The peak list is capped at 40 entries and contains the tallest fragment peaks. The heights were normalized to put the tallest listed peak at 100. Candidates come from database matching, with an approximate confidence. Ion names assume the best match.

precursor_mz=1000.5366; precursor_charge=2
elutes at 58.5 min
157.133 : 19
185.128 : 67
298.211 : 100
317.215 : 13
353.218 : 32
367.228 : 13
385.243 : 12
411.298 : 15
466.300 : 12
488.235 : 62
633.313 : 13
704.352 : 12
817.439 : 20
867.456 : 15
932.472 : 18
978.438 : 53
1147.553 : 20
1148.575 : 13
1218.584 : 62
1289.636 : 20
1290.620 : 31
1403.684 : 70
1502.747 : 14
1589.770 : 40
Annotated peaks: y_3 = 317.215; y_6 = 633.313; y_7 = 704.352; y_8 = 817.439; y_9 = 932.472; y_11 = 1147.553; y_12 = 1218.584; y_13 = 1289.636; y_14 = 1403.684; y_15 = 1502.747; y_16 = 1589.770; b_2 = 185.128; b_3 = 298.211; b_4 = 411.298; a_2 = 157.133
Putative IDs:
#1 AIILSVNAANTDLANSDGLK (prob. 99%)
Mods: none
Calculated mass: 1999.0586 Da
Intensity explained: 67%
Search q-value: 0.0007
Protein: Vacuolar protein sorting-associated protein 1 (VPS1, P21576)
Position in protein: 211-230
Organism: Saccharomyces cerevisiae
Precursor neutral mass: 1999.059 Da
Residues whose order the peaks leave open: A1-I2, N10-T11, N15-D17, G18-K20

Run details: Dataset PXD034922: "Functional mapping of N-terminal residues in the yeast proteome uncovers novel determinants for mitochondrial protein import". Species: Saccharomyces cerevisiae. Conditions of this sample: strain: BY4741; material: cells; genotype: NAT3-protein A tagged; treatment: bait Nat3p (NatB); extract: IgG affinity purification of translating ribosomes (sel-TRAP). Digestion of the proteins employed trypsin. For these measurements the instrument was Q Exactive and fragmentation was done by HCD.